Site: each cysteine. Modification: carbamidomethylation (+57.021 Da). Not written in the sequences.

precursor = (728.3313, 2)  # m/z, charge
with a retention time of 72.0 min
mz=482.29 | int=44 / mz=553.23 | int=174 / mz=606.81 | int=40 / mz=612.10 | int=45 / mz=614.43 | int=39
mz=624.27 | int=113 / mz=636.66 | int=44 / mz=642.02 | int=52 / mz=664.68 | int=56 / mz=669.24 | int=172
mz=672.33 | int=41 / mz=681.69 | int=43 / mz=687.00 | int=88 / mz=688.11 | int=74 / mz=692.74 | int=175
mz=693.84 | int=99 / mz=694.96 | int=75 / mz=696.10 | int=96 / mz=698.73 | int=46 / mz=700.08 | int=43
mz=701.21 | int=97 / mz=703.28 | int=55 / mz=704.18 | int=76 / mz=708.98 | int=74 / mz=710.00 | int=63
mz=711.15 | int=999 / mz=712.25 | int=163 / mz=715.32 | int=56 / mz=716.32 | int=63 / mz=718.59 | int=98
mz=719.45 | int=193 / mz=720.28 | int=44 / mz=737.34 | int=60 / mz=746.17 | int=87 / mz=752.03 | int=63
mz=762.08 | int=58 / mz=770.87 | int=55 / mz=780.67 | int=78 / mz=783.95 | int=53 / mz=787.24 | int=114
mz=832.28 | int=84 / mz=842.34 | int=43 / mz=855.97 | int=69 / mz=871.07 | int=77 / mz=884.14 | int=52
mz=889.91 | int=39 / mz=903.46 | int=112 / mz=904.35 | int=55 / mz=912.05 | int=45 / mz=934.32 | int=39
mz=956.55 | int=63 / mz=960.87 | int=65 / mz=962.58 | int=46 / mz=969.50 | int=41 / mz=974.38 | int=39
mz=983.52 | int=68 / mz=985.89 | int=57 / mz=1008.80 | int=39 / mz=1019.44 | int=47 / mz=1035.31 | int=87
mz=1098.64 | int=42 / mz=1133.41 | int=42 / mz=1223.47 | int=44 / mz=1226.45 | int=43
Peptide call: (pyro)-QQELAAYFTNCK
Est. probability: 99%
Mods: cyclisation to pyroglutamate on the N-terminus
Molecular formula: C64H94N16O21S
Monoisotopic mass: 1454.6500 Da
Precursor error: -1.4 ppm
Bond coverage: 6 of 11
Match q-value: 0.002
Order not shown by the fragments: Q1-L4, N10-K12
Explained peaks: y5 669.24, y6 832.28, y7 903.46, y8 974.38, b4 482.29, b5 553.23, b6 624.27, b7 787.24, b8 934.32, b9 1035.31, p-H2O²⁺ 719.45, y7 13C 904.35

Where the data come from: Enzymatic digestion was performed using trypsin. Fragmentation method: CID. Fragments were measured at unit resolution, so match them within 0.5 m/z.